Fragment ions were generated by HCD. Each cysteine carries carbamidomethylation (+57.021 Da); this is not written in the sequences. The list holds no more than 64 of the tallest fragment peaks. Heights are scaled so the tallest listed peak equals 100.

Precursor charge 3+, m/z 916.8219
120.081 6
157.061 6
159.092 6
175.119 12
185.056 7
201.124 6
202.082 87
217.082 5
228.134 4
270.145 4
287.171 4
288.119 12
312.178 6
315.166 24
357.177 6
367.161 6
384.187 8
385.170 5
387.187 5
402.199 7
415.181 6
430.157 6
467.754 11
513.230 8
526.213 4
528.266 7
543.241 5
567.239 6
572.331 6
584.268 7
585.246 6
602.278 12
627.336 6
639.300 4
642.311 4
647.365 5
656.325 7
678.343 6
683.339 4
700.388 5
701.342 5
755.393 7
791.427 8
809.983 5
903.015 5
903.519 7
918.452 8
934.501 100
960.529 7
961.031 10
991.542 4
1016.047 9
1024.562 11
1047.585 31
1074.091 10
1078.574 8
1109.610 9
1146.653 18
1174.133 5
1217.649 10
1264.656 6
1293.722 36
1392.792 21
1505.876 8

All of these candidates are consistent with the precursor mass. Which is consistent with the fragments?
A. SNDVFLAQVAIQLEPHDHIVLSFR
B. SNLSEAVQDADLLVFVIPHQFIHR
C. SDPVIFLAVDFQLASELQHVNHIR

SNLSEAVQDADLLVFVIPHQFIHR, listed as B.

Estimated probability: 0.99
Annotation: 120.081 imm F, 175.119 y1, 185.056 b2-NH3, 201.124 internal-LS, 202.082 b2, 217.082 internal-SE, 228.134 internal-NL, 287.171 a3, 288.119 internal-SEA, 312.178 y2, 315.166 b3, 384.187 b4-H2O, 385.170 b4-NH3, 387.187 internal-SEAV, 402.199 b4, 415.181 internal-DADL, 430.157 internal-QDAD, 467.754 y7++, 513.230 b5-H2O, 572.331 y4, 584.268 b6-H2O, 585.246 b6-NH3, 602.278 b6, 647.365 y10++, 683.339 b7-H2O, 700.388 y5, 701.342 b7, 809.983 y13++, 903.015 y15++, 903.519 y15++ isotope, 934.501 y7, 960.529 y16++, 961.031 y16++ isotope, 1024.562 y17++, 1047.585 y8, 1074.091 y18++, 1109.610 y19++, 1146.653 y9, 1174.133 y20++, 1217.649 y21++, 1293.722 y10, 1392.792 y11, 1505.876 y12